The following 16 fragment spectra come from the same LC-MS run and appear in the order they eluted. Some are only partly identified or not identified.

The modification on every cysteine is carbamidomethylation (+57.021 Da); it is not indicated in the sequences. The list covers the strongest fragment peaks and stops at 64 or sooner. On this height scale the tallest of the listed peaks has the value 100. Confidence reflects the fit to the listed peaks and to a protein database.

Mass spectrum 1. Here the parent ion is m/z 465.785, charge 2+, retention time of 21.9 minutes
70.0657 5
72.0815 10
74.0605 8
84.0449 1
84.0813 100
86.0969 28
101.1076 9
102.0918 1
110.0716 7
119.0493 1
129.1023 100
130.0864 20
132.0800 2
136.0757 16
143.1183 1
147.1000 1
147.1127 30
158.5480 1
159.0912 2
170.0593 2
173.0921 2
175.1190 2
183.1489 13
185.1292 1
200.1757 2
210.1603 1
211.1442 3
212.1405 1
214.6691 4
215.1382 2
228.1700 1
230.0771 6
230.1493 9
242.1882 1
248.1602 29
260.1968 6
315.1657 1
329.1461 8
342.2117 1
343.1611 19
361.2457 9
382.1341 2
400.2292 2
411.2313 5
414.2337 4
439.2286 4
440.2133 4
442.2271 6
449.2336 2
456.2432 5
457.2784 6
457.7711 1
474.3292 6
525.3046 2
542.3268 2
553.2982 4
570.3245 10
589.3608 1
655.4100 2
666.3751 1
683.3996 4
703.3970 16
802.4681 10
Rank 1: KVNSLEIK
P(correct): 90%
Alternative assignments: -
Assignments: 147.1127 -> y1; 260.1968 -> y2; 589.3608 -> y5; 703.3970 -> y6; 802.4681 -> y7; 228.1700 -> b2; 342.2117 -> b3; 542.3268 -> b5; 129.1023 -> y1-H2O; 130.0864 -> y1-NH3; 242.1882 -> y2-H2O; 210.1603 -> b2-H2O; 211.1442 -> b2-NH3; 411.2313 -> b4-H2O; 525.3046 -> b5-NH3; 101.1076 -> a1; 200.1757 -> a2; 315.1657 -> internal NSL; 414.2337 -> internal VNSL; 72.0815 -> immonium V; 84.0449 -> immonium E-H2O; 84.0813 -> immonium K-NH3; 86.0969 -> immonium L/I

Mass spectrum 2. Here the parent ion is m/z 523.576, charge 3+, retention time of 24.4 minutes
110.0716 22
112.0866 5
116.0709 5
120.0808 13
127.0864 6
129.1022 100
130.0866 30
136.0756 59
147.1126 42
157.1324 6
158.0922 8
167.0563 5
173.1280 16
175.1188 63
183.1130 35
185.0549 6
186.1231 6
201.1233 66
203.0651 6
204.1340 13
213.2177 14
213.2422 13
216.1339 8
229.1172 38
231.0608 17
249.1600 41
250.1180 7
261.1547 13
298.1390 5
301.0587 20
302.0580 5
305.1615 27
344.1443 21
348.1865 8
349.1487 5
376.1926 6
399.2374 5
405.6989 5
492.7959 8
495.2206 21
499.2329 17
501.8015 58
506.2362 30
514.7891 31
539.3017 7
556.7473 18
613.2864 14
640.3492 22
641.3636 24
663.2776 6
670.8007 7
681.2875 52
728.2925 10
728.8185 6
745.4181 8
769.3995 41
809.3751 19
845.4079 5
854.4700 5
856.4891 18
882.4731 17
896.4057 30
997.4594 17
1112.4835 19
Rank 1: no reliable match

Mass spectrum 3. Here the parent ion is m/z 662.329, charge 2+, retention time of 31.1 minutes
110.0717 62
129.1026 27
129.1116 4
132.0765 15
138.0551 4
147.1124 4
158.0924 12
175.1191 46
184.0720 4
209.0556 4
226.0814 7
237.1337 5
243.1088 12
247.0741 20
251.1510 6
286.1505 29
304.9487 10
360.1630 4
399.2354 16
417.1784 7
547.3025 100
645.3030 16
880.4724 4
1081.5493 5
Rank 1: unassigned

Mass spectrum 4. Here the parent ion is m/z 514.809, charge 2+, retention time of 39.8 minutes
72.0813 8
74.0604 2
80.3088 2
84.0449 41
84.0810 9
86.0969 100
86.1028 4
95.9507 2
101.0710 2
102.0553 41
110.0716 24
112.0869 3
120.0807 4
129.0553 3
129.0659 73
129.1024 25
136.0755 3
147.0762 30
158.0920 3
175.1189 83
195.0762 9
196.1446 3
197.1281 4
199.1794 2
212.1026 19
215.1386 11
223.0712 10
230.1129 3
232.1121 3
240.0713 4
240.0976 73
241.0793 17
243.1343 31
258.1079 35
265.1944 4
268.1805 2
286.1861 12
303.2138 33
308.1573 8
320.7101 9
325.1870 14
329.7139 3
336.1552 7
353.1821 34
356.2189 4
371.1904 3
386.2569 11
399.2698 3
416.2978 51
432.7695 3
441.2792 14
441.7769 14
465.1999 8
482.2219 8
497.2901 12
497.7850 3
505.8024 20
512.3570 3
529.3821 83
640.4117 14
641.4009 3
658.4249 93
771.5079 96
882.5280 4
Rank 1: EQLELLKR
P(correct): 95%
Alternative assignments: -
Assignments: 175.1189 -> y1; 303.2138 -> y2; 416.2978 -> y3; 529.3821 -> y4; 265.1944 -> y4++; 658.4249 -> y5; 329.7139 -> y5++; 771.5079 -> y6; 386.2569 -> y6++; 258.1079 -> b2; 371.1904 -> b3; 158.0920 -> y1-NH3; 286.1861 -> y2-NH3; 399.2698 -> y3-NH3; 512.3570 -> y4-NH3; 640.4117 -> y5-H2O; 641.4009 -> y5-NH3; 320.7101 -> y5-H2O++; 441.2792 -> y7-H2O++; 441.7769 -> y7-NH3++; 240.0976 -> b2-H2O; 241.0793 -> b2-NH3; 353.1821 -> b3-H2O; 482.2219 -> b4-H2O; 102.0553 -> a1; 230.1129 -> a2; 505.8024 -> precursor-H2O++; 215.1386 -> internal LE-CO; 243.1343 -> internal LE; 356.2189 -> internal LEL; 84.0449 -> immonium E-H2O; 84.0810 -> immonium K-NH3; 86.0969 -> immonium L/I; 101.0710 -> immonium Q; 112.0869 -> immonium R-NH3

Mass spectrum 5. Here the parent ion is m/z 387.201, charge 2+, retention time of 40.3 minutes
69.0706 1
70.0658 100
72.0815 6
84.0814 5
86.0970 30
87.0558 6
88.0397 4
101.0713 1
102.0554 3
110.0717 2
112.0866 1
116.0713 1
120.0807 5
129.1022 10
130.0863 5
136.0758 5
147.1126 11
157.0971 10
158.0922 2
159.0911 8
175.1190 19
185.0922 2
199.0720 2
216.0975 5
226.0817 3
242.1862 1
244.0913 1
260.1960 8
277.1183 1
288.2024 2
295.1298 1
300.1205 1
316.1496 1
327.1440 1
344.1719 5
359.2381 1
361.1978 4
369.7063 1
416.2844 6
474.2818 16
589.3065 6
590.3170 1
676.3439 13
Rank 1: no confident match

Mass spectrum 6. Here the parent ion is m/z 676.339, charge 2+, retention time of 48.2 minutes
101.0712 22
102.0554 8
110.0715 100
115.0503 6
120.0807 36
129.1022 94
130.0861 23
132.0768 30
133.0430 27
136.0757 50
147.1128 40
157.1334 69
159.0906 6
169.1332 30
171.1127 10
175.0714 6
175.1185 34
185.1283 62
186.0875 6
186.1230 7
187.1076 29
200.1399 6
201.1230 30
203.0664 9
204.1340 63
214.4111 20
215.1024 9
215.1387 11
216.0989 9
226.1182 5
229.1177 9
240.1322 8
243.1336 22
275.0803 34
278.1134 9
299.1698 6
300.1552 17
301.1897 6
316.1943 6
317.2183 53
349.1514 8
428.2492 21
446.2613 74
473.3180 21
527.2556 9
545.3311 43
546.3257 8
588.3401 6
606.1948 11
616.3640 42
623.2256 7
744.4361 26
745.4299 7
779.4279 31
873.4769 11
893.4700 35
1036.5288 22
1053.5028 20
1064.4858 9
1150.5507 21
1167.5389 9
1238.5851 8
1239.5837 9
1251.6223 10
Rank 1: not identified

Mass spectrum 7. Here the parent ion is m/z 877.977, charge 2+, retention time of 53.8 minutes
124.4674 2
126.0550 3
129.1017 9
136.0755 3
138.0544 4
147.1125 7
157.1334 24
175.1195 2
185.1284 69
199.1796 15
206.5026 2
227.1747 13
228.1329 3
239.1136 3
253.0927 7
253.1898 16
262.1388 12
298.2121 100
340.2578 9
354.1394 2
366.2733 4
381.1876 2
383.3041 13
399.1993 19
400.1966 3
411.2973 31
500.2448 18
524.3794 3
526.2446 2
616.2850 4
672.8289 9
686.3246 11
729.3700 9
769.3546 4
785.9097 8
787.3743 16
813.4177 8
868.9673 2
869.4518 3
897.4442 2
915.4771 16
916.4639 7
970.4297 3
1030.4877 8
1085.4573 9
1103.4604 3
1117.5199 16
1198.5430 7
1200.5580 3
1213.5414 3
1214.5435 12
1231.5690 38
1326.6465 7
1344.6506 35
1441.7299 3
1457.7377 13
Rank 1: not identified

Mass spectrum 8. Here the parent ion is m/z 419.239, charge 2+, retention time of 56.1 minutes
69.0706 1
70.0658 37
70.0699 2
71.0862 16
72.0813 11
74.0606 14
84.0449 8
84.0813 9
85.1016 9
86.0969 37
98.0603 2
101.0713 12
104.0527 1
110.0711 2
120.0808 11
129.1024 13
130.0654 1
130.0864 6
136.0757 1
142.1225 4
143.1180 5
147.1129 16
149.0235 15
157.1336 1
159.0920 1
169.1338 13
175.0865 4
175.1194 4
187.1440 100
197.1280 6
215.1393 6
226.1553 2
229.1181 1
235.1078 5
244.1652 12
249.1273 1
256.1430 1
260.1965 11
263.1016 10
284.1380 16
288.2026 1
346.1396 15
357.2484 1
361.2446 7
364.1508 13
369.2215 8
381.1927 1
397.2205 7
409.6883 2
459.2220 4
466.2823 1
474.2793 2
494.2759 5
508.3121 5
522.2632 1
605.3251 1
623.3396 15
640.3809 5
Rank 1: TIDFTIK
P(correct): 85%
Alternative assignments: something unlisted - 15%
Assignments: 147.1129 -> y1; 260.1965 -> y2; 361.2446 -> y3; 508.3121 -> y4; 623.3396 -> y5; 215.1393 -> b2; 129.1024 -> y1-H2O; 130.0864 -> y1-NH3; 605.3251 -> y5-H2O; 197.1280 -> b2-H2O; 459.2220 -> b4-H2O; 74.0606 -> a1; 187.1440 -> a2; 229.1181 -> internal ID; 235.1078 -> internal DF-CO; 263.1016 -> internal DF; 346.1396 -> internal DFT-H2O; 364.1508 -> internal DFT; 84.0813 -> immonium K-NH3; 86.0969 -> immonium L/I; 120.0808 -> immonium F

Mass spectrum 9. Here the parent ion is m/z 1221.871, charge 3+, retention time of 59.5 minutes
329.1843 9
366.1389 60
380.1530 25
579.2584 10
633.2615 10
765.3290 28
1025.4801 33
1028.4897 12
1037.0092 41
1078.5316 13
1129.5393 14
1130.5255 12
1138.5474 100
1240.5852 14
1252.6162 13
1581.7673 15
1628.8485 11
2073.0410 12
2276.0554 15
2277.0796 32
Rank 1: no confident match

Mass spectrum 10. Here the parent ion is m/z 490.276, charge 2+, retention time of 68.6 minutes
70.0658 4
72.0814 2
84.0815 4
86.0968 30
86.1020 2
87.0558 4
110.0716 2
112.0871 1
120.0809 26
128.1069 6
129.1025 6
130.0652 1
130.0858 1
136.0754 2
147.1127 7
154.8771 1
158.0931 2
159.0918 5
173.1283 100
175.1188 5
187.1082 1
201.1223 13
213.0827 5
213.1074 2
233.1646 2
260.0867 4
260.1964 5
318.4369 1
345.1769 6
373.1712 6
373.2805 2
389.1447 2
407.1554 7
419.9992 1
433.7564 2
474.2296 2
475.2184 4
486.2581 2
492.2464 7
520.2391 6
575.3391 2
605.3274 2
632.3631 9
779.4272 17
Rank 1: SIFGSDLIK
P(correct): 95%
Alternative assignments: -
Assignments: 147.1127 -> y1; 260.1964 -> y2; 373.2805 -> y3; 575.3391 -> y5; 632.3631 -> y6; 779.4272 -> y7; 201.1223 -> b2; 492.2464 -> b5; 129.1025 -> y1-H2O; 130.0858 -> y1-NH3; 474.2296 -> b5-H2O; 173.1283 -> a2; 260.0867 -> internal GSD; 373.1712 -> internal GSDL; 407.1554 -> internal FGSD; 84.0815 -> immonium K-NH3; 86.0968 -> immonium L/I; 120.0809 -> immonium F

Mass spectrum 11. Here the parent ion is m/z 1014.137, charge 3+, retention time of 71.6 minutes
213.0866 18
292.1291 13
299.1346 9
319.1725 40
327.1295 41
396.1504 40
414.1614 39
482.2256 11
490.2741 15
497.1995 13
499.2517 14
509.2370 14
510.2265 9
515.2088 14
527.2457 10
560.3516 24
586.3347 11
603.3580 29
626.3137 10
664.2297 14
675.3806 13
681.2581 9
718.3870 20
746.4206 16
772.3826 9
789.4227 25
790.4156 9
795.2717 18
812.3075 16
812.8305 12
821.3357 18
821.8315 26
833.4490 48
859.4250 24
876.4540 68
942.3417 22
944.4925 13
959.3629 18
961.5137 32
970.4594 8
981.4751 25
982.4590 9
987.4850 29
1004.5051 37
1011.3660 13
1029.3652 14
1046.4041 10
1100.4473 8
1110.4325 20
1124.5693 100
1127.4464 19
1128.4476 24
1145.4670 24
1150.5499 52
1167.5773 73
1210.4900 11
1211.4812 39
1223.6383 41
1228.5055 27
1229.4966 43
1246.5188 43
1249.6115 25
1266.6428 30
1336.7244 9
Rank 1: unassigned

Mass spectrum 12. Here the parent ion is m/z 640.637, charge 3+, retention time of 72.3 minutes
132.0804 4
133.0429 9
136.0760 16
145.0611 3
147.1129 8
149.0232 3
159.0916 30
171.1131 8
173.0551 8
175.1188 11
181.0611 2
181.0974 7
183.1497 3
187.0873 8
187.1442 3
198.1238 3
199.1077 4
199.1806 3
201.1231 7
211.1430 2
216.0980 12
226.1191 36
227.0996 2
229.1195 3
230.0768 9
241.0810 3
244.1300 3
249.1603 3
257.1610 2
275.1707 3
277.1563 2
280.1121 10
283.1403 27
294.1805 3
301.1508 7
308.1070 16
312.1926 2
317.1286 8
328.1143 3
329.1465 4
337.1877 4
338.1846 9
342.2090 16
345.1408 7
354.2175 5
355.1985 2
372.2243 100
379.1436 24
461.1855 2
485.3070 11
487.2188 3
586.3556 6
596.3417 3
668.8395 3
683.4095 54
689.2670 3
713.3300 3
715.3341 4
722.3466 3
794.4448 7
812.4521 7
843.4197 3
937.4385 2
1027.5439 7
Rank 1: GDGVCFAWSQEPTLPQK
P(correct): 99%
Alternative assignments: -
Assignments: 147.1129 -> y1; 275.1707 -> y2; 372.2243 -> y3; 485.3070 -> y4; 586.3556 -> y5; 683.4095 -> y6; 342.2090 -> y6++; 812.4521 -> y7; 1027.5439 -> y9; 173.0551 -> b2; 230.0768 -> b3; 329.1465 -> b4; 257.1610 -> y2-H2O; 355.1985 -> y3-NH3; 794.4448 -> y7-H2O; 689.2670 -> b7-H2O; 145.0611 -> a2; 301.1508 -> a4; 171.1131 -> internal PT-CO; 181.0974 -> internal PT-H2O; 183.1497 -> internal LP-CO; 198.1238 -> internal PQ-CO; 199.1077 -> internal PT; 211.1430 -> internal LP; 216.0980 -> internal SQ; 226.1191 -> internal PQ; 280.1121 -> internal CF-CO; 294.1805 -> internal PTL-H2O; 308.1070 -> internal CF; 312.1926 -> internal PTL; 317.1286 -> internal GVC; 345.1408 -> internal SQE; 379.1436 -> internal CFA; 133.0429 -> immonium C(cam); 159.0916 -> immonium W

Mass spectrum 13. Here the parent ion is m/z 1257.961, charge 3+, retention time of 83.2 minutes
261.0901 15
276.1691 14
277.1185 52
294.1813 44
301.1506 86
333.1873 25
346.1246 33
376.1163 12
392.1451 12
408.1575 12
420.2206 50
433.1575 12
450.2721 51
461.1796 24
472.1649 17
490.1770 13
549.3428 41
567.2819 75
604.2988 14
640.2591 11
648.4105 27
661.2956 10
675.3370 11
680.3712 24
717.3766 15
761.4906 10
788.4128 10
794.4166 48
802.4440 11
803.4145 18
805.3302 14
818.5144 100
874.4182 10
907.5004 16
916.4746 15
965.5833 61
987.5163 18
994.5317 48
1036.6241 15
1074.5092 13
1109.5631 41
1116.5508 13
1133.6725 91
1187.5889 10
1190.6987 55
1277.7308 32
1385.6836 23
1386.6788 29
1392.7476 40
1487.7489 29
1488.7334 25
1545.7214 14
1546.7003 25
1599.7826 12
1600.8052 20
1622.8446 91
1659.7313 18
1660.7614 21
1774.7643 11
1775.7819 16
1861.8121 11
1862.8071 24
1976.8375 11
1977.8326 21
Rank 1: unknown

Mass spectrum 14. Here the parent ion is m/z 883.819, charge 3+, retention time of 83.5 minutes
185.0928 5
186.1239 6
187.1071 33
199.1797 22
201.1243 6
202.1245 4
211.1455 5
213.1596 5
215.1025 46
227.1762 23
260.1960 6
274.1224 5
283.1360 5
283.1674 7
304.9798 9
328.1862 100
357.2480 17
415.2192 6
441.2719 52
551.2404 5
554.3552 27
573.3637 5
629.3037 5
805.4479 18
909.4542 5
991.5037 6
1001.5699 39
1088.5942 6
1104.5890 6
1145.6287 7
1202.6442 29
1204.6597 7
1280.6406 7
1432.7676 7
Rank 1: not identified

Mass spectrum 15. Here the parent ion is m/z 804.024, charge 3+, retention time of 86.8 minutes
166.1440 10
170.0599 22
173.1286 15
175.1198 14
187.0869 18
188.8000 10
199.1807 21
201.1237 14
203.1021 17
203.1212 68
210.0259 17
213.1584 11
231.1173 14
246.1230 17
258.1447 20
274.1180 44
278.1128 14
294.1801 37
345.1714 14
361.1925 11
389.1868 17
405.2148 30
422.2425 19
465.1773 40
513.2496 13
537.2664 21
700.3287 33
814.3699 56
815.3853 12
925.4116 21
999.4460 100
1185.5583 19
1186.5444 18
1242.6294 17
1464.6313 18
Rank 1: VMTGVSWWYDWGQNYDQFK
P(correct): 90%
Alternative assignments: -
Assignments: 294.1801 -> y2; 422.2425 -> y3; 537.2664 -> y4; 700.3287 -> y5; 814.3699 -> y6; 999.4460 -> y8; 231.1173 -> b2; 389.1868 -> b4; 405.2148 -> y3-NH3; 925.4116 -> y7-NH3; 203.1212 -> a2; 361.1925 -> a4; 246.1230 -> internal SW-CO; 258.1447 -> internal TGV; 274.1180 -> internal SW; 278.1128 -> internal NY; 465.1773 -> internal WYD

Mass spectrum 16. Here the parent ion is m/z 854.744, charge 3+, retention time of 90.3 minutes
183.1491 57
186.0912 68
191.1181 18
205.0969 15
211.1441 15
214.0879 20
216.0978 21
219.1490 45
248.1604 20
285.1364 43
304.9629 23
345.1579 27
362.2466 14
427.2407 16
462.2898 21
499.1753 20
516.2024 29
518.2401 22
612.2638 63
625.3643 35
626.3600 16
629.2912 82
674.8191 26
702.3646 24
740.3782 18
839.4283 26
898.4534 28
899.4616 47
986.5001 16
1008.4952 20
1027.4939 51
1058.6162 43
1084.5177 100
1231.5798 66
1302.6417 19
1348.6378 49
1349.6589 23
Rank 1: no peptide assigned

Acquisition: organism=Dreissena polymorpha. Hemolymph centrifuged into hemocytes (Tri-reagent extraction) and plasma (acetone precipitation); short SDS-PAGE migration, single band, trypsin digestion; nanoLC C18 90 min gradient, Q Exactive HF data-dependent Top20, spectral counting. Proteolysis: trypsin. Run on Q Exactive HF.